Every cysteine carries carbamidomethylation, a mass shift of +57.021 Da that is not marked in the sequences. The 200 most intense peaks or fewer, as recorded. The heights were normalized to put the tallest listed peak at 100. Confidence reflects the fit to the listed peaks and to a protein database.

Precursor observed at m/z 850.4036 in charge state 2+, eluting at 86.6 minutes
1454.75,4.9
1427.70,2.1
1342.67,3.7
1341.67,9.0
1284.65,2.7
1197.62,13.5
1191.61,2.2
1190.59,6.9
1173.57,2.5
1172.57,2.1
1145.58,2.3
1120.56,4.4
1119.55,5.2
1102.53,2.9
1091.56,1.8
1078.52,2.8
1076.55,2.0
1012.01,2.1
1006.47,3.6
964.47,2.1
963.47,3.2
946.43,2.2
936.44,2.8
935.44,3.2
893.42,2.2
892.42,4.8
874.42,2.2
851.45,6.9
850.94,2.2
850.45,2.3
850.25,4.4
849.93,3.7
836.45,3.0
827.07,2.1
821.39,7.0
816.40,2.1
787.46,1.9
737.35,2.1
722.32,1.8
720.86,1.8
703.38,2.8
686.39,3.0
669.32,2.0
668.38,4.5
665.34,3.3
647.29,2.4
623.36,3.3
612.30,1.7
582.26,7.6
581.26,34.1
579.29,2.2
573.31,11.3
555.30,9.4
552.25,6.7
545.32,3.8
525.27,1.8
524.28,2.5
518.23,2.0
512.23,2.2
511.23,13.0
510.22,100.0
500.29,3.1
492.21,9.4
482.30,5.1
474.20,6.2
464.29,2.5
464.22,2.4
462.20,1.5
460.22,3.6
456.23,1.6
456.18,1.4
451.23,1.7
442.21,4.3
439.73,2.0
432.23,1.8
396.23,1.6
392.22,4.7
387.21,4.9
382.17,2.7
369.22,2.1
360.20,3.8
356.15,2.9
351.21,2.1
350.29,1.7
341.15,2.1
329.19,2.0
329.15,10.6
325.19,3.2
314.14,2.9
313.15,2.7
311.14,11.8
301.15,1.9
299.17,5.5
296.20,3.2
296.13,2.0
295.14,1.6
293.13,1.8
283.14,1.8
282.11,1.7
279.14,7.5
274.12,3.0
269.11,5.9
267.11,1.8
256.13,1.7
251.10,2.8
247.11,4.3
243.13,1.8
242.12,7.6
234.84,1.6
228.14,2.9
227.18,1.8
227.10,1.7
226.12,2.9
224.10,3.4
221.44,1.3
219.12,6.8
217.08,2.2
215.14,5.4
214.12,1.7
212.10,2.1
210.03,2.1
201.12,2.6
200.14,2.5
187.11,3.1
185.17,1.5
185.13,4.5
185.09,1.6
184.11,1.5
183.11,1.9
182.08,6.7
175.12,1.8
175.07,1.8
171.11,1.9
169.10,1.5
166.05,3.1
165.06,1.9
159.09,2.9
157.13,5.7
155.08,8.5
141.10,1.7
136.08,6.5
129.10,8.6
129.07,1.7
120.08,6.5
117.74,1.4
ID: AINPESGFFGVAPGSSY (prob. 99%)
Formula: C78H110N18O25 | Explained intensity: 51% | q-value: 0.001 | Termini: one end was not made by the enzyme | Order not fixed by the main ion series: A1-I2, G10-V11, P13-G14
Peak labels: 120.08: immonium F, 136.08: immonium Y, 141.10: int AP-CO, 155.08: int PG, 157.13: a2, 169.10: int AP, 171.11: int VA, 175.07: int SS, 182.08: y1, 184.11: int NP-CO, 185.13: b2, 200.14: int IN-CO, 212.10: int NP, 217.08: int ES, 224.10: int PGS-H2O, 226.12: int APG, 227.10: int PE, 228.14: int IN, 242.12: int PGS, 251.10: y2-H2O, 269.11: y2, 296.13: int PES-H2O, 299.17: b3, 313.15: int APGS, 314.14: int PES, 325.19: int INP, 329.15: int PGSS, 341.15: int NPE, 356.15: y3, 396.23: b4, 451.23: int FFGV, 492.21: y5-H2O, 510.22: y5, 511.23: y5 13C, 512.23: y5 13C2, 518.23: int PESGF, 525.27: b5, 581.26: y6, 582.26: y6 13C, 612.30: b6, 669.32: b7, 737.35: y8, 816.40: b8, 946.43: b9-NH3, 963.47: b9, 964.47: b9 13C, 1091.56: a11, 1102.53: b11-NH3, 1119.55: b11, 1120.56: b11 13C, 1173.57: b12-NH3, 1190.59: b12

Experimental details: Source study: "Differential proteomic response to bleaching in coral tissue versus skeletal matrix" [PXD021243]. Sample details: organism: Montipora capitata; material: skeletal matrix; treatment: non-bleached. The proteins had been digested by trypsin. Spectra from Q Exactive, fragmentation method HCD.